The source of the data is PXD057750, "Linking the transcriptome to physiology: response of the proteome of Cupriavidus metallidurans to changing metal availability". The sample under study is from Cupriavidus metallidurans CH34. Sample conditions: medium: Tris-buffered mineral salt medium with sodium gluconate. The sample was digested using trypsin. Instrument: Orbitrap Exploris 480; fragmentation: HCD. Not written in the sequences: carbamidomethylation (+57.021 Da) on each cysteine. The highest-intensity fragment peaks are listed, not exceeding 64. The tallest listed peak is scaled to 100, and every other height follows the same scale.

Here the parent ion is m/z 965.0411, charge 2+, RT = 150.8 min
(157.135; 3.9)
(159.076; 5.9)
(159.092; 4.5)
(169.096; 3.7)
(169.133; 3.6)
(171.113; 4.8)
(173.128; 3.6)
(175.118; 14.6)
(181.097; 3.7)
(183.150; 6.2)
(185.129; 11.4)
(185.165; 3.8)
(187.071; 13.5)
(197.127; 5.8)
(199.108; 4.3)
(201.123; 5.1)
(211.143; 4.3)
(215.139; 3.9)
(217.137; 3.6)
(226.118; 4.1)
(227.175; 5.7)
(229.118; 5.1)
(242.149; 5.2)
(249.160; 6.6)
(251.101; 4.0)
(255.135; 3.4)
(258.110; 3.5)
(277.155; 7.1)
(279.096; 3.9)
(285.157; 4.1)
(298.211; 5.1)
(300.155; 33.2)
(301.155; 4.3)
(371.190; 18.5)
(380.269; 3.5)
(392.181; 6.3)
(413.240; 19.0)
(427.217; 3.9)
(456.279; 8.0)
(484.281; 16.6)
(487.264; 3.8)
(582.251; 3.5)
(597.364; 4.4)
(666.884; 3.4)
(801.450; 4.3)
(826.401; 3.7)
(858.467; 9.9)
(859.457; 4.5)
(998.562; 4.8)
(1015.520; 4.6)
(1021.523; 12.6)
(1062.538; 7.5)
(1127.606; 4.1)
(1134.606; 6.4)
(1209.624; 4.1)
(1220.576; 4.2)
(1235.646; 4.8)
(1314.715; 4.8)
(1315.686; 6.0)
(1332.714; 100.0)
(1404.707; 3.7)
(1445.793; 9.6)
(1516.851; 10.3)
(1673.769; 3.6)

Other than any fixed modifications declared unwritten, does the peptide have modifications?
Negative.

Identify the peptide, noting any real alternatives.
DALLALPTLYGGVEVIER [99%]

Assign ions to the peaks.
157.135 is internal-AL-CO, 159.076 is a2, 171.113 is internal-PT-CO, 175.118 is y1, 181.097 is internal-PT-H2O, 183.150 is internal-LP-CO, 185.129 is internal-AL, 187.071 is b2, 197.127 is internal-TL-H2O, 199.108 is internal-PT, 201.123 is internal-VE-CO, 211.143 is internal-LP, 215.139 is internal-TL, 227.175 is internal-LL, 229.118 is internal-VE, 249.160 is internal-LY-CO, 277.155 is internal-LY, 298.211 is internal-ALL, 300.155 is b3, 413.240 is b4, 456.279 is a5, 484.281 is b5, 597.364 is b6, 801.450 is y7, 858.467 is y8, 1021.523 is y9, 1134.606 is y10, 1235.646 is y11, 1314.715 is y12-H2O, 1315.686 is y12-NH3, 1332.714 is y12, 1445.793 is y13, 1516.851 is y14

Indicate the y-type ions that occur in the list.
y1, y7, y8, y9, y10, y11, y12, y13 and y14.

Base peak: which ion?
It is y12 at m/z 1332.714: the last 12 residues (PTLYGGVEVIER), charge 1+.

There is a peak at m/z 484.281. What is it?
The ion b5 accounts for m/z 484.281: the first 5 residues (DALLA), charge 1+.